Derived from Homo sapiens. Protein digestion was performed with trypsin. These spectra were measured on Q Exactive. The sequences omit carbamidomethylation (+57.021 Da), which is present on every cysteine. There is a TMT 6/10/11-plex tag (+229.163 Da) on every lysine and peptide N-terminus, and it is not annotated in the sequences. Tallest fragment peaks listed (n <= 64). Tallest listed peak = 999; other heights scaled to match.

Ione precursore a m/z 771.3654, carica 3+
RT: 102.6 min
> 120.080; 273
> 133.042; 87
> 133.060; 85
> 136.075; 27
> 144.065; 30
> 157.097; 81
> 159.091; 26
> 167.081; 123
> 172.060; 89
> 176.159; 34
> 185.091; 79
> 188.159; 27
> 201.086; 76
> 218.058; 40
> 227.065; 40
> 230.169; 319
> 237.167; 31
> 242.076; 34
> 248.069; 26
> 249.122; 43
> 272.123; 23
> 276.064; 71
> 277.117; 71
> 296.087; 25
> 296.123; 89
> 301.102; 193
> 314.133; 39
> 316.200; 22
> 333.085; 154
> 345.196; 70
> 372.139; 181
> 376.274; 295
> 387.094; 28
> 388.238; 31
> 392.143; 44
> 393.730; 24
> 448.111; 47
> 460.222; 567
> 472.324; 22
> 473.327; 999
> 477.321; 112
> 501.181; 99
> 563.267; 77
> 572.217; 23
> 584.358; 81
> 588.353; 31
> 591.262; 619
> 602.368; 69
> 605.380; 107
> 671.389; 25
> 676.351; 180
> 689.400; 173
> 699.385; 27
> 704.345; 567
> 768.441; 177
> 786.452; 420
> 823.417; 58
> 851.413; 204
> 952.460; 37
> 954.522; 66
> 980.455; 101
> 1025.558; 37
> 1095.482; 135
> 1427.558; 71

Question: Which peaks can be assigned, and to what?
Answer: 120.080: imm. F; 133.042: imm. C(cam); 157.097: int(PS-28); 167.081: int(PS-18); 185.091: int(PS); 218.058: int(CG); 230.169: whole tag; 237.167: y2^2; 248.069: int(DC-28); 249.122: int(FE-28); 272.123: int(GDV); 276.064: int(DC); 277.117: int(FE); 296.123: int(PSE-18); 314.133: int(PSE); 333.085: int(DCG); 345.196: b1; 376.274: y1; 392.143: int(FED); 393.730: y5^2; 448.111: int(DCGD); 460.222: b2; 473.327: y2; 563.267: a3; 584.358: y3-18; 591.262: b3; 602.368: y3; 671.389: y4-18; 676.351: a4; 689.400: y4; 704.345: b4; 768.441: y5-18; 786.452: y5; 823.417: a5; 851.413: b5; 952.460: a6; 980.455: b6; 1095.482: b7; 1427.558: b10

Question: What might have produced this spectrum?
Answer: DDMIFEDCGDVPSEPK 99%

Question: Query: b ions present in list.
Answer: b1, b2, b3, b4, b5, b6, b7 and b10.

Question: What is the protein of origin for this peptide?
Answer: Sodium/potassium-transporting ATPase subunit beta-1 (ATP1B1, P05026), residues 119 to 134.

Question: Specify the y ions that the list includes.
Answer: y1, y2, y3, y4 and y5.

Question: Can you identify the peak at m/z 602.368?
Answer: Ion y3 is the peak at m/z 602.368: the last 3 residues (EPK), charge 1+.